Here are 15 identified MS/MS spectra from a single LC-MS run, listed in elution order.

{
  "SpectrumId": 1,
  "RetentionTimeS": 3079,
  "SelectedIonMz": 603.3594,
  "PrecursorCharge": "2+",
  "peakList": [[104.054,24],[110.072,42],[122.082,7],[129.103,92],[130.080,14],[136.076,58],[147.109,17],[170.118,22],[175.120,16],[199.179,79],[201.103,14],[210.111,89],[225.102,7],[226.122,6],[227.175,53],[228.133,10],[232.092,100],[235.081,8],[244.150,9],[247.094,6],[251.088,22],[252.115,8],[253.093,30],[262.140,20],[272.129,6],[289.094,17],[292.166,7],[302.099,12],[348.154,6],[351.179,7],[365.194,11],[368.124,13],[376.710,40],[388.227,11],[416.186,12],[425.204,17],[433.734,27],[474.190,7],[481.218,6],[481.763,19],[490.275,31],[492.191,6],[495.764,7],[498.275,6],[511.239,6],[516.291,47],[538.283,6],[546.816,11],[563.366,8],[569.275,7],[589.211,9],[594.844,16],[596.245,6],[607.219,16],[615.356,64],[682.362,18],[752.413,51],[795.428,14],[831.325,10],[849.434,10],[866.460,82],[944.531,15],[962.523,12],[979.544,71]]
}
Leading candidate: LIINHVQVNR
Conf.: confident, 99%
Interpreted peaks:
mz,ion
175.120,y1
388.227,y3
516.291,y4
615.356,y5
752.413,y6
376.710,y6++
866.460,y7
433.734,y7++
979.544,y8
490.275,y8++
546.816,y9++
227.175,b2
498.275,y4-H2O
849.434,y7-NH3
962.523,y8-NH3
481.763,y8-NH3++
199.179,a2
594.844,prec-NH3++
228.133,int IN
351.179,int NHV
365.194,int INH
110.072,imm. H

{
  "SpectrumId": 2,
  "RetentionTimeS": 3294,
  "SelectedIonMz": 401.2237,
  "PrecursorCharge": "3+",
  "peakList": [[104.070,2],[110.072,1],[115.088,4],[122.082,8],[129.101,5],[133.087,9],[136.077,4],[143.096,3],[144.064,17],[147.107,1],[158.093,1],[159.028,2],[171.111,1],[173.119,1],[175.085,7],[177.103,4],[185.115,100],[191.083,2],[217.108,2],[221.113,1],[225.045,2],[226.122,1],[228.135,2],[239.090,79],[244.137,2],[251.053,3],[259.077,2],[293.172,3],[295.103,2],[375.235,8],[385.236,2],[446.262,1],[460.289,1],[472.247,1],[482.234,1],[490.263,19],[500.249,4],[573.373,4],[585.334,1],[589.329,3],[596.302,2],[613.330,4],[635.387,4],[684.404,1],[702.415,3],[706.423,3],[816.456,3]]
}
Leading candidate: AADKNLVDSLR
Conf.: confident, 99%
Interpreted peaks:
mz,ion
375.235,y3
490.263,y4
589.329,y5
702.415,y6
816.456,y7
500.249,b5
613.330,b6
158.093,y1-NH3
472.247,y4-H2O
684.404,y6-H2O
482.234,b5-H2O
596.302,b6-NH3
115.088,a2
585.334,a6

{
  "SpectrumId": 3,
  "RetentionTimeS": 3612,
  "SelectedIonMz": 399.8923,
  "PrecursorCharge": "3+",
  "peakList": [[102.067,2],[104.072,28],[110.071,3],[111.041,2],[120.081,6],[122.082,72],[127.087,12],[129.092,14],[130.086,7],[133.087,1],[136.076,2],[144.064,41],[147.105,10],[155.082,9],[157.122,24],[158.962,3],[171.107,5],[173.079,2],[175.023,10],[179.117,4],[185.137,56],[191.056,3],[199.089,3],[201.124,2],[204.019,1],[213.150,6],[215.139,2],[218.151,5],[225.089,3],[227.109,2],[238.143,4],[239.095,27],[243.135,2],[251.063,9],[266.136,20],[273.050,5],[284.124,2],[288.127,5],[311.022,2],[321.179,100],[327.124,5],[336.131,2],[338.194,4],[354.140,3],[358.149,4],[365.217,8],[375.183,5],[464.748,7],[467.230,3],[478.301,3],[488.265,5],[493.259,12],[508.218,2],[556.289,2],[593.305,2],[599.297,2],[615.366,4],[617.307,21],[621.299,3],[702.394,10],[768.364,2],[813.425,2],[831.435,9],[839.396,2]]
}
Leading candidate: VIGPESHIFAK
Conf.: probable, 90%
Interpreted peaks:
mz,ion
218.151,y2
365.217,y3
478.301,y4
615.366,y5
702.394,y6
831.435,y7
464.748,y8++
493.259,y9++
130.086,y1-NH3
201.124,y2-NH3
813.425,y7-H2O
110.071,imm. H
120.081,imm. F

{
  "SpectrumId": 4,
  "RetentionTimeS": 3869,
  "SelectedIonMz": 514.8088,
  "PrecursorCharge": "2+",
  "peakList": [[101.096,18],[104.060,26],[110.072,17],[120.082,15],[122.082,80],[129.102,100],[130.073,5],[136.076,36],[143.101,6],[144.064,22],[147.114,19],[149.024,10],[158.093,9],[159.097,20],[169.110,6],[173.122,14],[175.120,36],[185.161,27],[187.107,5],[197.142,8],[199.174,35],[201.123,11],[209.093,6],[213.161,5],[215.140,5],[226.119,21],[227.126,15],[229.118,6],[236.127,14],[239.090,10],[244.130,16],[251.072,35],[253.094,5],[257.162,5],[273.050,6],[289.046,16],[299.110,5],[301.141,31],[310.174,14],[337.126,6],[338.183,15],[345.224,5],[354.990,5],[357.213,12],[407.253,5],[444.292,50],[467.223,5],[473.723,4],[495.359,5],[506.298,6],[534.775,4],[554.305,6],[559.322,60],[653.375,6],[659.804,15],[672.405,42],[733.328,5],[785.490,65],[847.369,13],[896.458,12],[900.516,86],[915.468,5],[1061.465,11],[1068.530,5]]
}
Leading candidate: KDLIDVAVR
Conf.: confident, 99%
Interpreted peaks:
mz,ion
175.120,y1
345.224,y3
444.292,y4
559.322,y5
672.405,y6
785.490,y7
900.516,y8
244.130,b2
357.213,b3
158.093,y1-NH3
257.162,y2-NH3
226.119,b2-H2O
506.298,prec-NH3++

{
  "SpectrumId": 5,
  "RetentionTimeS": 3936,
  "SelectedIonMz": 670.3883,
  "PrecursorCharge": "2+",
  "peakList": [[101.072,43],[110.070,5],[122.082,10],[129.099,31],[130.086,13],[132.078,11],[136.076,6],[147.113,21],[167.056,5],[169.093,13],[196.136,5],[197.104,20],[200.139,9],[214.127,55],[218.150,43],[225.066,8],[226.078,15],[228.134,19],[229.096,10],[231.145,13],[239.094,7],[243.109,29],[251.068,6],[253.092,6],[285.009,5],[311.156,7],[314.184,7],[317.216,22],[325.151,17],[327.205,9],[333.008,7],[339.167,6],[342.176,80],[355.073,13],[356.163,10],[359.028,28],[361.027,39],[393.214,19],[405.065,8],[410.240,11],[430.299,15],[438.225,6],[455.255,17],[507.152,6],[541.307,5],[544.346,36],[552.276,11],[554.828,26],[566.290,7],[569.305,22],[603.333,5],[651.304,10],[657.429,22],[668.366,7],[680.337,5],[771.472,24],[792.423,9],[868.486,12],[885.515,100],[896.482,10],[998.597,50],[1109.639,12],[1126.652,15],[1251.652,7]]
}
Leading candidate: VNQINNINLVAK
Conf.: confident, 99%
Interpreted peaks:
mz,ion
147.113,y1
218.150,y2
317.216,y3
430.299,y4
544.346,y5
657.429,y6
771.472,y7
885.515,y8
998.597,y9
1126.652,y10
342.176,b3
455.255,b4
569.305,b5
130.086,y1-NH3
200.139,y2-H2O
868.486,y8-NH3
1109.639,y10-NH3
325.151,b3-NH3
552.276,b5-NH3
314.184,a3
541.307,a5
228.134,int IN
243.109,int NQ
327.205,int NLV
101.072,imm. Q

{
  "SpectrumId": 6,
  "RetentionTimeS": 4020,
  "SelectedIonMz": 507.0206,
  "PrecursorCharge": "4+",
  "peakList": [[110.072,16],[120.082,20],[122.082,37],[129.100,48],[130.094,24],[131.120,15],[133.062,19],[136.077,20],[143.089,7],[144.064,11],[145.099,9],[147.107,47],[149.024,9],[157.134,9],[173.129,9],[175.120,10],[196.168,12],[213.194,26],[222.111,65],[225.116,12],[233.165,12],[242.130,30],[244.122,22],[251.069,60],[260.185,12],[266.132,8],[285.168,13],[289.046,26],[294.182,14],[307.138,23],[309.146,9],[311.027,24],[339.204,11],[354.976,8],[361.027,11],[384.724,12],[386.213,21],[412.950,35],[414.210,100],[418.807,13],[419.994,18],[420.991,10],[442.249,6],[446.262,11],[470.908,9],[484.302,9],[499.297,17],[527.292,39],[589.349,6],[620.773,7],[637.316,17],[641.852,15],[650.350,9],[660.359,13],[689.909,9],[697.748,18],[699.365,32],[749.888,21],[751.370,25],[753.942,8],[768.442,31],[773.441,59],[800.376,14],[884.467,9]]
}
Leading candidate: RAGELTDDEAHKITEVIK
Conf.: probable, 90%
Interpreted peaks:
mz,ion
589.349,y5
484.302,y8++
641.852,y11++
699.365,y12++
749.888,y13++
285.168,b3
143.089,b3++
414.210,b4
527.292,b5
129.100,y1-H2O
386.213,a4
499.297,a5
110.072,imm. H

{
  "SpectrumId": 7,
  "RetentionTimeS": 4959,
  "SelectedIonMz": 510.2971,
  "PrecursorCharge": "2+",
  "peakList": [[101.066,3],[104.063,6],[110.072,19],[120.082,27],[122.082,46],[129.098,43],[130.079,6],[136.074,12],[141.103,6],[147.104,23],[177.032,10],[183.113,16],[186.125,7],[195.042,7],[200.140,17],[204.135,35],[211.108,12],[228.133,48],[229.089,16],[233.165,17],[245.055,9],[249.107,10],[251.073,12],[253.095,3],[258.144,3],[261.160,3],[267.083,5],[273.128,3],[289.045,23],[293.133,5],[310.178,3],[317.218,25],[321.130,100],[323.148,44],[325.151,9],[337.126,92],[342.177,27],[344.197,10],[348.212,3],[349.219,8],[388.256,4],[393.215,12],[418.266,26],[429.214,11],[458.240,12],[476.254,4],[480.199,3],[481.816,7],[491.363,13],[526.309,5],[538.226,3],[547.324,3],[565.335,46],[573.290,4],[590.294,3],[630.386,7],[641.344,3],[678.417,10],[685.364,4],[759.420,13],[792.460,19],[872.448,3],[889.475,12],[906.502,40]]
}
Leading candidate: INNIFTIGK
Conf.: confident, 99%
Interpreted peaks:
mz,ion
204.135,y2
317.218,y3
418.266,y4
565.335,y5
678.417,y6
792.460,y7
906.502,y8
228.133,b2
342.177,b3
186.125,y2-H2O
547.324,y5-H2O
889.475,y8-NH3
211.108,b2-NH3
325.151,b3-NH3
685.364,b6-H2O
200.140,a2
476.254,int NIFT
120.082,imm. F

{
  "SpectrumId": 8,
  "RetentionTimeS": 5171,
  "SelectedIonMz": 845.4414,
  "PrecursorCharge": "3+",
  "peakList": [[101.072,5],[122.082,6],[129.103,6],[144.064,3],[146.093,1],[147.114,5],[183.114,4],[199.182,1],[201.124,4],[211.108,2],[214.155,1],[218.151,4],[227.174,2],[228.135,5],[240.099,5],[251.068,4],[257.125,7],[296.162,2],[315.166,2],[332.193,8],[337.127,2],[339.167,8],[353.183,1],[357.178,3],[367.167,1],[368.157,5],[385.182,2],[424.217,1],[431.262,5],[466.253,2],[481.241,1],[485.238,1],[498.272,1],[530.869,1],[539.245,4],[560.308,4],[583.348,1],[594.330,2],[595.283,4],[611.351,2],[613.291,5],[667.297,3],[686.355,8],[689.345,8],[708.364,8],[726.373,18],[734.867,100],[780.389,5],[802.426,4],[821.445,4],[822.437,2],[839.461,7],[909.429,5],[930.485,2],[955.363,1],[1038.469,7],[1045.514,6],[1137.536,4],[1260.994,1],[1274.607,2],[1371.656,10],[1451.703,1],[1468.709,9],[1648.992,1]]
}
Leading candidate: EVQQQLILNPPTQDQIEEVNAK
Conf.: confident, 99%
Interpreted peaks:
mz,ion
147.114,y1
218.151,y2
332.193,y3
431.262,y4
560.308,y5
689.345,y6
802.426,y7
930.485,y8
1045.514,y9
1274.607,y11
1371.656,y12
1468.709,y13
734.867,y13++
357.178,b3
485.238,b4
613.291,b5
726.373,b6
839.461,b7
129.103,y1-H2O
315.166,y3-NH3
1451.703,y13-NH3
211.108,b2-H2O
339.167,b3-H2O
595.283,b5-H2O
708.364,b6-H2O
821.445,b7-H2O
822.437,b7-NH3
201.124,a2
199.182,int LI-CO
227.174,int LI
228.135,int VQ
257.125,int QQ
296.162,int PPT
385.182,int QQQ
424.217,int PPTQ
539.245,int PPTQD
101.072,imm. Q

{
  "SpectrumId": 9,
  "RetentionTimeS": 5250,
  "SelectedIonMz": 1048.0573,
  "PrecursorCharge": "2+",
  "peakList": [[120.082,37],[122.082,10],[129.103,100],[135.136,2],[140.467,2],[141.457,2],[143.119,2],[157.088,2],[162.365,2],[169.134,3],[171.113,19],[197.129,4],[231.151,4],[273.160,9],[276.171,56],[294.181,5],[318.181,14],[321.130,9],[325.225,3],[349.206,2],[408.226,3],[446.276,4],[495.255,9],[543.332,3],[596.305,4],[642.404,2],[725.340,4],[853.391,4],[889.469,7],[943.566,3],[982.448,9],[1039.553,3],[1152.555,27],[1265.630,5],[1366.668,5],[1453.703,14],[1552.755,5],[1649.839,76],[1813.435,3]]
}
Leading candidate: VAFKPVSTIGLEQETSNFK
Conf.: confident, 99%
Interpreted peaks:
mz,ion
294.181,y2
408.226,y3
495.255,y4
596.305,y5
725.340,y6
853.391,y7
982.448,y8
1152.555,y10
1265.630,y11
1366.668,y12
1453.703,y13
1552.755,y14
1649.839,y15
889.469,y16++
171.113,b2
318.181,b3
446.276,b4
543.332,b5
642.404,b6
943.566,b9
129.103,y1-H2O
276.171,y2-H2O
143.119,a2
1039.553,prec-NH3++
169.134,int PV-CO
197.129,int PV
325.225,int KPV
120.082,imm. F

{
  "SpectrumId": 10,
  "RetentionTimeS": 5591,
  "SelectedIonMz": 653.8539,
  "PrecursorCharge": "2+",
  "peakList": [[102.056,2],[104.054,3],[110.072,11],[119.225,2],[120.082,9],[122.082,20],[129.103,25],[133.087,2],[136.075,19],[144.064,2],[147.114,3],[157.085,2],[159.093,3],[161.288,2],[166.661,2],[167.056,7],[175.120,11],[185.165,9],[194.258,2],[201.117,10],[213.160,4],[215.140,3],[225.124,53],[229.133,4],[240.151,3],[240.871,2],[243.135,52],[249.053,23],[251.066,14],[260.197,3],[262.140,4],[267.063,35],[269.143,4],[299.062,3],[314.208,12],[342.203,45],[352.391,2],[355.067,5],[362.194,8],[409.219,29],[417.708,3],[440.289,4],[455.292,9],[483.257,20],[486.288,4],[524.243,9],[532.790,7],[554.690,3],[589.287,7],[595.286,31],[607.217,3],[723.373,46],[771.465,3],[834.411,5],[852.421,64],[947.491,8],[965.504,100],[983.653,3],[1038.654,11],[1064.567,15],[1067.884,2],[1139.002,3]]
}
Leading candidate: [Acetyl]-SLVLEKADSFR
Conf.: confident, 99%
Interpreted peaks:
mz,ion
175.120,y1
409.219,y3
524.243,y4
595.286,y5
723.373,y6
362.194,y6++
852.421,y7
965.504,y8
483.257,y8++
1064.567,y9
532.790,y9++
243.135,b2
342.203,b3
455.292,b4
834.411,y7-H2O
417.708,y7-H2O++
947.491,y8-H2O
225.124,b2-H2O
102.056,a1
215.140,a2
314.208,a3
185.165,int LV-CO
213.160,int LV
120.082,imm. F

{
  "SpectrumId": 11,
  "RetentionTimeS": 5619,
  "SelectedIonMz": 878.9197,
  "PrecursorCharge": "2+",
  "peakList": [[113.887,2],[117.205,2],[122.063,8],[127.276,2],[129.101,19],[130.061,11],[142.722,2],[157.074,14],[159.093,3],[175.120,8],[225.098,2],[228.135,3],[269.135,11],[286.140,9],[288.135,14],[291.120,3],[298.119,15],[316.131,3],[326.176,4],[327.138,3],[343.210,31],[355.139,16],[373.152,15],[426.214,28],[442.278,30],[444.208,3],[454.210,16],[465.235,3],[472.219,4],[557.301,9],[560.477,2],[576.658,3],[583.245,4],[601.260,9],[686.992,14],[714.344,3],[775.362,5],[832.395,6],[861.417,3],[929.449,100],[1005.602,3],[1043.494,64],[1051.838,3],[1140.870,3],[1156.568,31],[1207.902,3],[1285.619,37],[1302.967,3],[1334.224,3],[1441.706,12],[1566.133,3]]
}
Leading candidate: EWGVEINPGSMDVPAR
Conf.: confident, 99%
Interpreted peaks:
mz,ion
175.120,y1
343.210,y3
442.278,y4
557.301,y5
832.395,y8
929.449,y9
465.235,y9++
1043.494,y10
1156.568,y11
1285.619,y12
1441.706,y14
316.131,b2
373.152,b3
472.219,b4
601.260,b5
714.344,b6
298.119,b2-H2O
355.139,b3-H2O
454.210,b4-H2O
583.245,b5-H2O
288.135,a2
228.135,int IN
286.140,int GVE
159.093,imm. W

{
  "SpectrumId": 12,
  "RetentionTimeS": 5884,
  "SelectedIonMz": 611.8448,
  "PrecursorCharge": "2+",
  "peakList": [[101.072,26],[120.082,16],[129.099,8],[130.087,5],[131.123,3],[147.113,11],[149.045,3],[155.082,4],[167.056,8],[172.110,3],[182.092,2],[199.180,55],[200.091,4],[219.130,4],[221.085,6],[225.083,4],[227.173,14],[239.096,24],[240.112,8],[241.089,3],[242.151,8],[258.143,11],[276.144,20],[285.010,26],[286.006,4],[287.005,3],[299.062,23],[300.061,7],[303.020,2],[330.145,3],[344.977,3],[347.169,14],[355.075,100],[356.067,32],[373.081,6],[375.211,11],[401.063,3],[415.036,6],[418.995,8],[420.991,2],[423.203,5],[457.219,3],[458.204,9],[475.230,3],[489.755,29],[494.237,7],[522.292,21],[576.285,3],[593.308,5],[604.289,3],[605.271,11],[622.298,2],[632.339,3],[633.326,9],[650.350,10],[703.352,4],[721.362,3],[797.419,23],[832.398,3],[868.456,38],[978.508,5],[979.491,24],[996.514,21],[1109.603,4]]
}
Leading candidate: LLQAFQFVEK
Conf.: confident, 99%
Interpreted peaks:
mz,ion
147.113,y1
522.292,y4
650.350,y5
797.419,y6
868.456,y7
996.514,y8
1109.603,y9
227.173,b2
130.087,y1-NH3
258.143,y2-H2O
632.339,y5-H2O
633.326,y5-NH3
978.508,y8-H2O
979.491,y8-NH3
489.755,y8-H2O++
199.180,a2
347.169,int QAF
423.203,int FQF
475.230,int QAFQ
494.237,int AFQF
120.082,imm. F

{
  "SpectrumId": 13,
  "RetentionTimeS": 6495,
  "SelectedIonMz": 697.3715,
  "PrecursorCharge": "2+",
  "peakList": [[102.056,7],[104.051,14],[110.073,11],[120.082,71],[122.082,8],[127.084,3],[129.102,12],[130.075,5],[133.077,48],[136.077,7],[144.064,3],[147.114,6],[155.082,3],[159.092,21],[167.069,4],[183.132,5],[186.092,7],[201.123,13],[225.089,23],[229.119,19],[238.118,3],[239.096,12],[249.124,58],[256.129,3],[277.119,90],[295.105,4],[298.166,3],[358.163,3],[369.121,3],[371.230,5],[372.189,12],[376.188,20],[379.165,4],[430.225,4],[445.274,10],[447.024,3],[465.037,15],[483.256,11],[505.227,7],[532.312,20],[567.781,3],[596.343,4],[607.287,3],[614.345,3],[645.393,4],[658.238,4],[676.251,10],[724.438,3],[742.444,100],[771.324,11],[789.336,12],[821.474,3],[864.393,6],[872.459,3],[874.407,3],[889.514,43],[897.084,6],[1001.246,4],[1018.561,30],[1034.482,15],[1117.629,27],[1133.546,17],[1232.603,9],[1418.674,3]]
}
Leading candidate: FEVEFPLSGQLK
Conf.: confident, 99%
Interpreted peaks:
mz,ion
147.114,y1
445.274,y4
532.312,y5
645.393,y6
742.444,y7
889.514,y8
1018.561,y9
1117.629,y10
277.119,b2
376.188,b3
505.227,b4
129.102,y1-H2O
371.230,y3-NH3
724.438,y7-H2O
249.124,a2
201.123,int LS
229.119,int EV
358.163,int EVE
483.256,int PLSGQ
596.343,int PLSGQL
102.056,imm. E
120.082,imm. F

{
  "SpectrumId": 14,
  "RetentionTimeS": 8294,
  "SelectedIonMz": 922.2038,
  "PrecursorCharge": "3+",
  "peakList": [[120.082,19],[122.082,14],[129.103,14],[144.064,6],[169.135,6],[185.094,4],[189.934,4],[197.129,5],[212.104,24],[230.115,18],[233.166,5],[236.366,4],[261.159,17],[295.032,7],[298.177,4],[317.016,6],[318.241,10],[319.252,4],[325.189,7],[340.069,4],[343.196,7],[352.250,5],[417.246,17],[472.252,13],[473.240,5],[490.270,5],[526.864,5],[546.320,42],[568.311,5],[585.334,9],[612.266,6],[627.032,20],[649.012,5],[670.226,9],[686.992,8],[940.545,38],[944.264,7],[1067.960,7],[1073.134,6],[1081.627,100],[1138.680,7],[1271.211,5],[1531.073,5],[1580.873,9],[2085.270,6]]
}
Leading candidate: QTIFLPVTGLLNASQLKPAELIGVNK
Conf.: probable, 90%
Interpreted peaks:
mz,ion
261.159,y2
417.246,y4
940.545,y9
1081.627,y21++
230.115,b2
343.196,b3
490.270,b4
129.103,y1-H2O
1073.134,y21-NH3++
212.104,b2-H2O
325.189,b3-H2O
472.252,b4-H2O
473.240,b4-NH3
585.334,b5-H2O
169.135,int PV-CO
197.129,int PV
298.177,int PVT
120.082,imm. F

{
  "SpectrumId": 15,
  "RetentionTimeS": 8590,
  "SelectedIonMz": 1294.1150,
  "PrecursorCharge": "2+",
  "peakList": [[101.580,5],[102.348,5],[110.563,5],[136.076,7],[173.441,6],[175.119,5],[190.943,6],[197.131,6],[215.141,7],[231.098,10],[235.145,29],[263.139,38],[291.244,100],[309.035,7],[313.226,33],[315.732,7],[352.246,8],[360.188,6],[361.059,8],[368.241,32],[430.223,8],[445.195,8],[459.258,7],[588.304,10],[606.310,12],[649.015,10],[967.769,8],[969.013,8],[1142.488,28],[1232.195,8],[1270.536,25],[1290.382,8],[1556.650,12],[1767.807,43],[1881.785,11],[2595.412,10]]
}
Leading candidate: VYITEVDPICALQGCMEGYEVVR
Conf.: probable, 90%
Interpreted peaks:
mz,ion
175.119,y1
1142.488,y10
1270.536,y11
1767.807,y16
263.139,b2
606.310,b5
459.258,b4-H2O
588.304,b5-H2O
235.145,a2
136.076,imm. Y

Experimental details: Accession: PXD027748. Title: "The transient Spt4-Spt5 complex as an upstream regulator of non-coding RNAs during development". The biological source of the sample is Paramecium tetraurelia. The peptides come from proteins digested with trypsin. Tandem mass spectra were obtained on Q Exactive.